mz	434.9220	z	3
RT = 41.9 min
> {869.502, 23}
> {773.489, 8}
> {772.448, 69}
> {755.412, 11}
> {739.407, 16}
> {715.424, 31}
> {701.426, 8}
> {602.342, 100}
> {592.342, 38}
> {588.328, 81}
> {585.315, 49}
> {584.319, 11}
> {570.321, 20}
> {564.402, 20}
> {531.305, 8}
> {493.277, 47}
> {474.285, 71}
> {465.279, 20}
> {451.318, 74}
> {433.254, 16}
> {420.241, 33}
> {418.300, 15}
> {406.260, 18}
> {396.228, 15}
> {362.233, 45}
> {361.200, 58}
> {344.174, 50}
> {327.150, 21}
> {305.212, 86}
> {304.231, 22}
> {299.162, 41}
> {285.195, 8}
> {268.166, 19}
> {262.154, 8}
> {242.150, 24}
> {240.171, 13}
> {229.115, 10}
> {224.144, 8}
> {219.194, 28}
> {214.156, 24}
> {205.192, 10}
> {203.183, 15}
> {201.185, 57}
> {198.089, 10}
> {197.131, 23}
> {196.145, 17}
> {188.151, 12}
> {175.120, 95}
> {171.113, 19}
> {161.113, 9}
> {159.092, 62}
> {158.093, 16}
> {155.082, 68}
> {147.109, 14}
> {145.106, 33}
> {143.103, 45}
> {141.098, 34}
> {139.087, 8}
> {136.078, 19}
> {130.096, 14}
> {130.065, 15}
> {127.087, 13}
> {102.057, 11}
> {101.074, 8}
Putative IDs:
1) [iTRAQ8plex]-EPGLQIWR | confident
Calculated monoisotopic mass: 1301.7399 Da
Precursor error: +3.3 ppm
Share of listed intensity explained: 55%
Bonds covered: 7 of 7
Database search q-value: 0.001
Measured neutral mass: 1301.744 Da
Residues the ladder does not order: none
What each peak is: 175.12 is y1, 361.20 is y2, 474.29 is y3, 602.34 is y4, 715.42 is y5, 772.45 is y6, 869.50 is y7, 531.31 is b2, 588.33 is b3, 701.43 is b4, 158.09 is y1-NH3, 344.17 is y2-NH3, 585.32 is y4-NH3, 755.41 is y6-NH3, 570.32 is b3-H2O, 406.26 is a1, 127.09 is int(PG-CO), 155.08 is int(PG), 171.11 is int(GL), 214.16 is int(LQ-CO), 242.15 is int(LQ), 268.17 is int(PGL), 396.23 is int(PGLQ), 159.09 is W immonium, 305.21 is tag ion

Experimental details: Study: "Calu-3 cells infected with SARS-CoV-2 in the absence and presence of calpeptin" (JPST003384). The sample is from Homo sapiens. Sample conditions: strain: Calu-3; material: cells. Proteolysis: trypsin. Mass spectrometer: TripleTOF 5600.